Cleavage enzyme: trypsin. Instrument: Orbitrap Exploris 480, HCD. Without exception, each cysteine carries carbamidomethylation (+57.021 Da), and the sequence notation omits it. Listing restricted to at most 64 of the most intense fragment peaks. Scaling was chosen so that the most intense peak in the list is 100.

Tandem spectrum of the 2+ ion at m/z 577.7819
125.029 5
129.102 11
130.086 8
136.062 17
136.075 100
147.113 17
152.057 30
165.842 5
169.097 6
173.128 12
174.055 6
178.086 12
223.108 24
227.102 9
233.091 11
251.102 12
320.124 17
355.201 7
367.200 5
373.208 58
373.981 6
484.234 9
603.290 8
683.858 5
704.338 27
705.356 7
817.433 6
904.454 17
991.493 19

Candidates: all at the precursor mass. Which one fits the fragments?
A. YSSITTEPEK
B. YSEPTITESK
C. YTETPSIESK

Choice A (YSSITTEPEK).

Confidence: confident
Peak identities:
136.075 → imm(Y)
373.208 → y3+
704.338 → y6+
223.108 → a2+
991.493 → y9+
147.113 → y1+
320.124 → b3-H2O+
904.454 → y8+
251.102 → b2+
233.091 → b2-H2O+
129.102 → y1-H2O+
484.234 → y4-H2O+
227.102 → EP internal
130.086 → y1-NH3+
603.290 → y5+
355.201 → y3-H2O+
817.433 → y7+